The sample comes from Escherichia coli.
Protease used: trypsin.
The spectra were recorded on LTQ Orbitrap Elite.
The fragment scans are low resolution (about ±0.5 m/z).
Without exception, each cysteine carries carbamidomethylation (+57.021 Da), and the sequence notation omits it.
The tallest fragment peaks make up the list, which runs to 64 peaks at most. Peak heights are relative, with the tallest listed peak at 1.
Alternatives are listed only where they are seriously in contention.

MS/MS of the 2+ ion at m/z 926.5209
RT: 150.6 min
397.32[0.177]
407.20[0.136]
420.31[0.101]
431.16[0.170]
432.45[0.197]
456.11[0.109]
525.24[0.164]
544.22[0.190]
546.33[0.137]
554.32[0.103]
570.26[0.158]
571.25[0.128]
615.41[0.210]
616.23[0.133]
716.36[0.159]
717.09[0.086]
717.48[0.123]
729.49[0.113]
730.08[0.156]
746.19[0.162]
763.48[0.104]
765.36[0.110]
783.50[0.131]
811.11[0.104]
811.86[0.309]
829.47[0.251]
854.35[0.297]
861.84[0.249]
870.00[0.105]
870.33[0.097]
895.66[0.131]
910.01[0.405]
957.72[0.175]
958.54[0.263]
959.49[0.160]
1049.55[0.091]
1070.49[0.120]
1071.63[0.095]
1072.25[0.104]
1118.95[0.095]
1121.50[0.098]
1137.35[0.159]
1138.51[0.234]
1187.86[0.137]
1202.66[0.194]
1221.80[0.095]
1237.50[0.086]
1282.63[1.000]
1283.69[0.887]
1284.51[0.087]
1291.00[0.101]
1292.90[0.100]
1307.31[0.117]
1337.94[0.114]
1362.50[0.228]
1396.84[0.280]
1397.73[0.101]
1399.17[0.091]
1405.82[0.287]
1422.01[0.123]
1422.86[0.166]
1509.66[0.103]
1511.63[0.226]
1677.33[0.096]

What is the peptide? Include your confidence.
LTQLNPDIQLTALQQR (secure, 99%)

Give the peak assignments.
m/z 1282.63: y11
m/z 1283.69: y11 M+1
m/z 1396.84: y12
m/z 829.47: y7
m/z 615.41: y5
m/z 544.22: y4
m/z 957.72: y8
m/z 431.16: y3
m/z 716.36: y6
m/z 570.26: b5
m/z 895.66: b8
m/z 1070.49: y9
m/z 765.36: b7-17
m/z 456.11: b4
m/z 870.00: y15^2+
m/z 1509.66: y13
m/z 1397.73: y12 M+1
m/z 1071.63: y9 M+1
m/z 1237.50: b11

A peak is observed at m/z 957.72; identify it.
m/z 957.72 is y8: the last 8 residues (QLTALQQR), charge 1+.

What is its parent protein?
Sulfur carrier protein ThiS adenylyltransferase (thiF, P30138), residues 91 to 106.